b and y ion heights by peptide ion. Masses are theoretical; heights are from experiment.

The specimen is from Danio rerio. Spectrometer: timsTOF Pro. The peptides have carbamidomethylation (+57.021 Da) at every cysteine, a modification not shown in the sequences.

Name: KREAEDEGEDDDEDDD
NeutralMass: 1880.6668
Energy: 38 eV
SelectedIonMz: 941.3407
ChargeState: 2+
masses: [364.099, 493.141, 608.168, 614.326, 723.195, 729.353, 858.395, 915.417, 1044.459, 1153.329, 1159.486]
heights: [0.821, 0.196, 0.161, 1.000, 0.322, 0.464, 0.875, 0.179, 0.161, 0.196, 0.554]
ann: ["y3", "y4", "y5", "b5", "y6", "b6", "b7", "b8", "b9", "y10", "b10"]

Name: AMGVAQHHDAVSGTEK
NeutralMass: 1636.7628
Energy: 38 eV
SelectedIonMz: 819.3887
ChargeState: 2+
masses: [260.106, 276.155, 359.175, 377.203, 430.212, 434.225, 521.257, 558.270, 620.325, 691.362, 695.329, 806.389, 943.448, 947.415, 1080.507, 1117.521, 1204.553, 1279.603]
heights: [0.456, 0.411, 0.467, 0.111, 0.422, 0.278, 0.422, 1.000, 0.100, 0.278, 0.211, 0.156, 0.233, 0.711, 0.322, 0.244, 0.111, 0.100]
ann: ["b3", "y2", "b4", "y3", "b5", "y4", "y5", "b6", "y6", "y7", "b7", "y8", "y9", "b9", "y10", "b11", "b12", "y12"]

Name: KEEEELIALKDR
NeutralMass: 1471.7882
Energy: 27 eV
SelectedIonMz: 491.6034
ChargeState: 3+
masses: [290.146, 301.685, 358.227, 387.187, 418.241, 516.230, 531.325, 543.811, 602.362, 608.333, 645.273, 649.846, 672.854, 715.446, 758.357, 828.530, 871.441, 942.478, 957.573]
heights: [0.078, 0.193, 0.268, 0.037, 0.208, 0.160, 0.182, 0.305, 0.714, 0.387, 1.000, 0.245, 0.234, 0.156, 0.387, 0.141, 0.089, 0.145, 0.052]
ann: ["y2", "y5++", "y6++", "b3", "y3", "b4", "y4", "y9++", "y5", "y10++", "b5", "b11++", "y11++", "y6", "b6", "y7", "b7", "b8", "y8"]